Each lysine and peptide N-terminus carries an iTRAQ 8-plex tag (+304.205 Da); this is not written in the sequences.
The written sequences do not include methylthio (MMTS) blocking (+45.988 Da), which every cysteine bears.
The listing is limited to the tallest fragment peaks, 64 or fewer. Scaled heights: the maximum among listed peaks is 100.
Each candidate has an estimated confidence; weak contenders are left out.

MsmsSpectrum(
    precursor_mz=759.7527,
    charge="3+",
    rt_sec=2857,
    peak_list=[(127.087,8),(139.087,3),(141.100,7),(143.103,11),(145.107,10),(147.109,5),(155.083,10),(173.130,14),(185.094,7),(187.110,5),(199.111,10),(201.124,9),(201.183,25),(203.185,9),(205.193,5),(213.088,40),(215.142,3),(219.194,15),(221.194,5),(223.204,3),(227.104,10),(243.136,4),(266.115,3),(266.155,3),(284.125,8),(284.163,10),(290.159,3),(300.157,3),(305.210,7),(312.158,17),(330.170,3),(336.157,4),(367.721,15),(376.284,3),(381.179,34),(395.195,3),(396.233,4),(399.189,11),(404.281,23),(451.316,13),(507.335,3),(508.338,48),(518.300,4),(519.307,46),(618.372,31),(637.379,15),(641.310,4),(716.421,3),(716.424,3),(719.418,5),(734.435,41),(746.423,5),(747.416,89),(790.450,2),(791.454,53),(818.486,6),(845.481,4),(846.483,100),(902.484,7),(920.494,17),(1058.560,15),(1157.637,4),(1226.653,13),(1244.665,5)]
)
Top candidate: VDVEVPDVSLEGPEGK - 0.99
PTMs: only the fixed ones; Bonds covered: 14 of 15; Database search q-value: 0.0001; Protein: Neuroblast differentiation-associated protein AHNAK (AHNAK, Q09666); Measured neutral mass: 2276.236 Da; Residues whose order the peaks leave open: P6-D7
Peak assignments: 451.316: y(1) | 508.338: y(2) | 637.379: y(3) | 734.435: y(4) | 367.721: y(4)(2+) | 791.454: y(5) | 396.233: y(5)(2+) | 920.494: y(6) | 404.281: b(1) | 519.307: b(2) | 618.372: b(3) | 747.416: b(4) | 846.483: b(5) | 1058.560: b(7) | 1157.637: b(8) | 1244.665: b(9) | 716.424: y(4)-H2O | 902.484: y(6)-H2O | 1226.653: b(9)-H2O | 376.284: a(1) | 719.418: a(4) | 818.486: a(5) | 185.094: internal PD-CO | 201.124: internal SL | 213.088: internal PD | 227.104: internal PE | 266.115: internal EGP-H2O | 284.125: internal EGP | 399.189: internal PDVS | 641.310: internal PDVSLE | 305.210: tag ion

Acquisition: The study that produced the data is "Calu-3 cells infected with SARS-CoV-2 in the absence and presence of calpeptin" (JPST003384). Taxon: Homo sapiens. The sample: strain: Calu-3; material: cells. Proteins were cut into peptides with trypsin. Mass spectrometer used: TripleTOF 5600.